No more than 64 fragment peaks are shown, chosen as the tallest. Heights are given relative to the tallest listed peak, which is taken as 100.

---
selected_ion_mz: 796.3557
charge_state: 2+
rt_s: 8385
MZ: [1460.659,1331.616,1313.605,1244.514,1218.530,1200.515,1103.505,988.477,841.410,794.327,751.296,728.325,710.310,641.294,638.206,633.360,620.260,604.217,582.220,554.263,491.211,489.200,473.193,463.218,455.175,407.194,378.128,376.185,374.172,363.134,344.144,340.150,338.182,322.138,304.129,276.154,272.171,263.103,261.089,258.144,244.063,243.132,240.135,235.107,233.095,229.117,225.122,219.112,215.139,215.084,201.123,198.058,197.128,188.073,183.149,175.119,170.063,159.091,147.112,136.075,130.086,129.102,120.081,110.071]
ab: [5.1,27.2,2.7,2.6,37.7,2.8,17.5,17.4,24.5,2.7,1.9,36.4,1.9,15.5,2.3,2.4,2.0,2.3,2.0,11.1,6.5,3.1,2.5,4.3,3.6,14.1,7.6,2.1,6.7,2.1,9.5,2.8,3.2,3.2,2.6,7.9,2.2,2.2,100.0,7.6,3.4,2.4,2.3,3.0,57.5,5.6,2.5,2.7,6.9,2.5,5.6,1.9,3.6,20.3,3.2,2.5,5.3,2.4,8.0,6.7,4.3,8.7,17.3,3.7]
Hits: {"MEIDDFLSSFMEK": "firm"}
Calculated mass: 1590.6946 Da
Mass error: +1.4 ppm
Intensity explained: 84%
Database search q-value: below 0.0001
Source protein: Vacuolar protein sorting-associated protein 37A (VPS37A, Q8NEZ2)
Location: 357-369
Taxon: Homo sapiens
Measured neutral mass: 1590.697 Da
Order not fixed by the main ion series: none
What each peak is:
mz,ion
147.11,y1
276.15,y2
407.19,y3
554.26,y4
641.29,y5
728.33,y6
841.41,y7
988.48,y8
1103.51,y9
1218.53,y10
1331.62,y11
1460.66,y12
261.09,b2
374.17,b3
489.20,b4
751.30,b6
129.10,y1-H2O
130.09,y1-NH3
258.14,y2-H2O
710.31,y6-H2O
1200.52,y10-H2O
1313.61,y11-H2O
233.10,a2
201.12,internal-LS
215.14,internal-EI-CO
225.12,internal-EI-H2O
229.12,internal-ID
235.11,internal-SF
243.13,internal-EI
263.10,internal-DF
304.13,internal-SSF-H2O
322.14,internal-SSF
344.14,internal-IDD
376.19,internal-DFL
378.13,internal-DDF
463.22,internal-DFLS
491.21,internal-IDDF
120.08,imm. F

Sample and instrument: The study covers Homo sapiens and Mus musculus. Digestion was done with trypsin. For these measurements the instrument was Q Exactive.